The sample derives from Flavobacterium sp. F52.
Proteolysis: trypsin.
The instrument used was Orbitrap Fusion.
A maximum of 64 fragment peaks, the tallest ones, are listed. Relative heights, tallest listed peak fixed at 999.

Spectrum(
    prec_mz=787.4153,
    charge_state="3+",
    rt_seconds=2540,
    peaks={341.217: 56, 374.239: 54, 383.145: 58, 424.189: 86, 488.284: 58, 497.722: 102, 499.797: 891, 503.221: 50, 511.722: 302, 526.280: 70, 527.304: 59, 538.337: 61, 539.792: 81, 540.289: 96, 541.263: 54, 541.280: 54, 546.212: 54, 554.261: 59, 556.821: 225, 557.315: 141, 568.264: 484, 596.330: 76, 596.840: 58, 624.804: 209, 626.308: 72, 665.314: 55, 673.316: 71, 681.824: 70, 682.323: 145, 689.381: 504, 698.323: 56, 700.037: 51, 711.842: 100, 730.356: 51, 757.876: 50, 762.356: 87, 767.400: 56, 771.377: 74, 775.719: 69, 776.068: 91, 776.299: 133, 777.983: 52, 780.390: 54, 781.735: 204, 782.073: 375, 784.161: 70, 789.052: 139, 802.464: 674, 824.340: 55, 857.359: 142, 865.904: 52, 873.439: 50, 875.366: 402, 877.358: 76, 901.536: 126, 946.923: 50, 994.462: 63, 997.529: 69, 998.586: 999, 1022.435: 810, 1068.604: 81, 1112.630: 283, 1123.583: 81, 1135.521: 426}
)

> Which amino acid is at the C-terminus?
Lysine, symbol K.

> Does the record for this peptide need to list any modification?
No.

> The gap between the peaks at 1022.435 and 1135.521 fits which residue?
They sit 113.086 apart, and that matches leucine or isoleucine (L/I) (residue mass 113.084).

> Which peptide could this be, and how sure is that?
* MNHYETVFILNPVLSEVQVK (confident, 99%)

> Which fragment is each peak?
{"y3 +QVK": 374.239, "y6 +SEV": 689.381, "y7 +L": 802.464, "y8 +V": 901.536, "y9 +P": 998.586, "y9²⁺": 499.797, "y10 +N": 1112.630, "y10²⁺": 556.821, "b3 +MNH": 383.145, "b4 +Y": 546.212, "b6 +ET": 776.299, "b7 +V": 875.366, "b8 +F": 1022.435, "b8²⁺": 511.722, "b9 +I": 1135.521, "b9²⁺": 568.264, "b10²⁺ +L": 624.804, "b11²⁺ +N": 681.824, "b12²⁺ +P": 730.356, "b7-H2O": 857.359, "b11-NH3²⁺": 673.316, "b13-NH3²⁺": 771.377, "parent-NH3³⁺": 781.735, "internal-ILN": 341.217, "internal-FILN": 488.284, "parent-NH3³⁺ 13C": 782.073}

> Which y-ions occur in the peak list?
y3, y6, y7, y8, y9 and y10.

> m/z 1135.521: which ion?
The peak at m/z 1135.521 is b9: the first 9 residues (MNHYETVFI), charge 1+.

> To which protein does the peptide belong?
Small ribosomal subunit protein bS6 (rpsF, A0A444VSC3, Flavobacterium anhuiense), residues 1 to 20.

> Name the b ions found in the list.
b3, b4, b6, b7, b8, b9, b10, b11 and b12.